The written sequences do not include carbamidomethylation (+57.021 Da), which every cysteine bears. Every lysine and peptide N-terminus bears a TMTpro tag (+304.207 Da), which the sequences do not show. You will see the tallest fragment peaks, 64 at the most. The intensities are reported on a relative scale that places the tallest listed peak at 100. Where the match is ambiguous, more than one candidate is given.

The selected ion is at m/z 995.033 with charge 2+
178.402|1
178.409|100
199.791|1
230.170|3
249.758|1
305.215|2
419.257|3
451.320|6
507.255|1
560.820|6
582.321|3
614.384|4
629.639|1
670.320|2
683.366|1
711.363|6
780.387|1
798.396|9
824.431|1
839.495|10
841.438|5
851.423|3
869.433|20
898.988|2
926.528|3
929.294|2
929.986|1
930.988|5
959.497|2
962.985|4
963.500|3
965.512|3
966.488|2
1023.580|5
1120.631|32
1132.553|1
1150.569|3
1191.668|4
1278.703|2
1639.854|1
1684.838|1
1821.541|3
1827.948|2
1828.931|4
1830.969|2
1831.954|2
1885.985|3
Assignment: NYESAPPSPQYK, firm
PTMs: only the fixed ones; Theoretical neutral mass: 1988.0500 Da; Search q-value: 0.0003; Observed mass: 1988.051 Da
Peak assignments: 1120.631 (y7); 869.433 (b5); 839.495 (y4); 798.396 (b4); 451.320 (y1); 711.363 (b3); 560.820 (y7++); 1023.580 (y6); 841.438 (a5); 1191.668 (y8); 614.384 (y2); 419.257 (b1); 926.528 (y5); 851.423 (b5-H2O); 1150.569 (b8); 582.321 (b2); 966.488 (b6); 670.320 (int. PPSPQY); 305.215 (tag ion); 1278.703 (y9); 683.366 (a3); 1132.553 (b8-H2O); 780.387 (b4-H2O); 507.255 (int. PPSPQ)

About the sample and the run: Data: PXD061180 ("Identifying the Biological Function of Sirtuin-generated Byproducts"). The specimen is from Homo sapiens. Sample details: strain: HCT116; material: cell lysate; extract: soluble fraction after 48-58 °C heat gradient; multiplexed treatments: water control, O-acetyl-ADP-ribose, ADP-ribose, nicotinamide, NAD, AMP (1 mM each). The protease here was trypsin. Spectra from Orbitrap Fusion Lumos, fragmentation method HCD.